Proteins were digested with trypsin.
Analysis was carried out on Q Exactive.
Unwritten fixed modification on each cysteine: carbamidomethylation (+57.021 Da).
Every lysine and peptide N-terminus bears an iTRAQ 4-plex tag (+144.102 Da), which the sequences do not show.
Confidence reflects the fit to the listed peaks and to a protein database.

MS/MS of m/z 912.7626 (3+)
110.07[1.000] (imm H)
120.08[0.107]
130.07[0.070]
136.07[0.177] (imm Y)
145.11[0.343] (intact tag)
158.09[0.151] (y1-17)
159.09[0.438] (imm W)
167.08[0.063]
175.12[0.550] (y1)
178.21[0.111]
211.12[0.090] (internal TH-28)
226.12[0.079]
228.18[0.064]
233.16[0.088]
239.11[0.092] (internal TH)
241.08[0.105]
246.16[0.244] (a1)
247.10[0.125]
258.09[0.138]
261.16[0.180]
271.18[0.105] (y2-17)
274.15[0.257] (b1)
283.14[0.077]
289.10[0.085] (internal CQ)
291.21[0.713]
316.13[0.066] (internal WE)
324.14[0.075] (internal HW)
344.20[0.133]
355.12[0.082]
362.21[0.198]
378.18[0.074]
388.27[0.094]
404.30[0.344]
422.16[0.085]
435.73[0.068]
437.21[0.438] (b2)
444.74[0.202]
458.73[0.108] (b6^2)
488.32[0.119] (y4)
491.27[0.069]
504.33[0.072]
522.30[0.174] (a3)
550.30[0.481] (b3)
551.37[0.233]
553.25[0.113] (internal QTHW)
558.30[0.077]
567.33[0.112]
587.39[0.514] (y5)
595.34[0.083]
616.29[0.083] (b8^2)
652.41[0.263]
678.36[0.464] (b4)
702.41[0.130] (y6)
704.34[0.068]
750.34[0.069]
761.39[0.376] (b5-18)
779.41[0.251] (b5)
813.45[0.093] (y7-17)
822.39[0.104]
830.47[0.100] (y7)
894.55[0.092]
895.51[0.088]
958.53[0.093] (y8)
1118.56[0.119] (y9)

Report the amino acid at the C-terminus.
Residue: arginine (R).

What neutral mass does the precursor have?
Taking the proton mass 1.00728 off the m/z and then multiplying by 3 gives 2735.266 Da.

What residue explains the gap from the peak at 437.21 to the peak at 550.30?
That is a gap of 113.09, so it matches leucine or isoleucine (L/I) (residue mass 113.08).

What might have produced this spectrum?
{"EYLQTHWEEEECQQDVSLLR": "99%"}

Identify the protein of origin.
Enolase-phosphatase E1 (Enoph1, Q8BGB7), residues 41 to 60.

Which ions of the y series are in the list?
y1, y4, y5, y6, y7, y8 and y9.

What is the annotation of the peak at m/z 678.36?
m/z 678.36 = b4; the first 4 residues (EYLQ), charge 1+.

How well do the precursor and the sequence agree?
Referenced to the computed m/z of 912.7612, the error is +1.5 ppm.